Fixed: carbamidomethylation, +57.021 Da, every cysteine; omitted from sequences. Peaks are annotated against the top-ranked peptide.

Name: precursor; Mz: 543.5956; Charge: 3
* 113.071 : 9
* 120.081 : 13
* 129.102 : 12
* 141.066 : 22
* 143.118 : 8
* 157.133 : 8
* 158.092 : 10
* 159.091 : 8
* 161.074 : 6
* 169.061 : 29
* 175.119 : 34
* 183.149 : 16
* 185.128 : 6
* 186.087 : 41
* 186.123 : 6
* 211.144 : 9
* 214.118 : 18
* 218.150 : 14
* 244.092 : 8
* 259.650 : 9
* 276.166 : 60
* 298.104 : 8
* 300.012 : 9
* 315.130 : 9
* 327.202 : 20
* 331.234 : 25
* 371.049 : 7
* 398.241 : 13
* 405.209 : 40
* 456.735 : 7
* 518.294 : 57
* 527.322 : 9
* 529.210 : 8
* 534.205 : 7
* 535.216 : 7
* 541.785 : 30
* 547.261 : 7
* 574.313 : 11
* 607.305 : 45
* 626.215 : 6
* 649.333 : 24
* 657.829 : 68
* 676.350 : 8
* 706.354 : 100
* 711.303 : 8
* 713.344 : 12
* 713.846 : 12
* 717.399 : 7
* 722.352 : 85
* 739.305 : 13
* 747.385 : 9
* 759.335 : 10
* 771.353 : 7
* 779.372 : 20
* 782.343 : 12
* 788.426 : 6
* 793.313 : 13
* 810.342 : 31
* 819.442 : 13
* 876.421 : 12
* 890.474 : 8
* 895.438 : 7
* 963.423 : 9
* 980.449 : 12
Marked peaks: -
Interpretation: unassigned
Precursor neutral mass: 1627.765 Da

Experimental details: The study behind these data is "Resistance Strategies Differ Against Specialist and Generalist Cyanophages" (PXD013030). Sample details: organism: Synechococcus; treatment: cyanophage infection. enzyme=trypsin. MS instrument: Q Exactive | fragmentation: HCD.